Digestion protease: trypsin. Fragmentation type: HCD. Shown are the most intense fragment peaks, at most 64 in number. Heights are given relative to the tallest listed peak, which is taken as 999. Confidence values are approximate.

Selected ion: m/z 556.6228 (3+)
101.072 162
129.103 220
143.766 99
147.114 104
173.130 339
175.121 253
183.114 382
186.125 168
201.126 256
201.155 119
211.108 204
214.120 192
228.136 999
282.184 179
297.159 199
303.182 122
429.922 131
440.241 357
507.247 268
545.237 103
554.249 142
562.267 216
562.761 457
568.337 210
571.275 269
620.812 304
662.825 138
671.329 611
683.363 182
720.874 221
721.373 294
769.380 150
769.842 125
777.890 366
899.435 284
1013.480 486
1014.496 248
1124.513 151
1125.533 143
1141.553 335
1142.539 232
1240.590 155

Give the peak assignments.
175.121,y(1)
303.182,y(2)
440.241,y(3)
568.337,y(4)
683.363,y(5)
899.435,y(7)
1013.480,y(8)
507.247,y(8)++
1141.553,y(9)
571.275,y(9)++
620.812,y(10)++
671.329,y(11)++
720.874,y(12)++
777.890,y(13)++
228.136,b(2)
1124.513,y(9)-NH3
562.267,y(9)-H2O++
562.761,y(9)-NH3++
662.825,y(11)-NH3++
769.380,y(13)-NH3++
211.108,b(2)-NH3
173.130,internal-VT-CO
183.114,internal-VT-H2O
186.125,internal-NV-CO
201.126,internal-VT
214.120,internal-NV
101.072,imm. Q
721.373,y(12)++ M+1

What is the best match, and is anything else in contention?
INVTVQNSEDKHQR
Match probability: 99%

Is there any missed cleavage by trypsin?
Uncut after K11; total 1.

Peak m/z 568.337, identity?
m/z 568.337 is labelled y(4), which refers to the last 4 residues (KHQR), charge 1+.

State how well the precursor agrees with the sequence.
That is an error of +4.7 ppm, since the calculated m/z is 556.6202.

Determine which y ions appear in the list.
y1, y2, y3, y4, y5, y7, y8, y9, y10, y11, y12 and y13.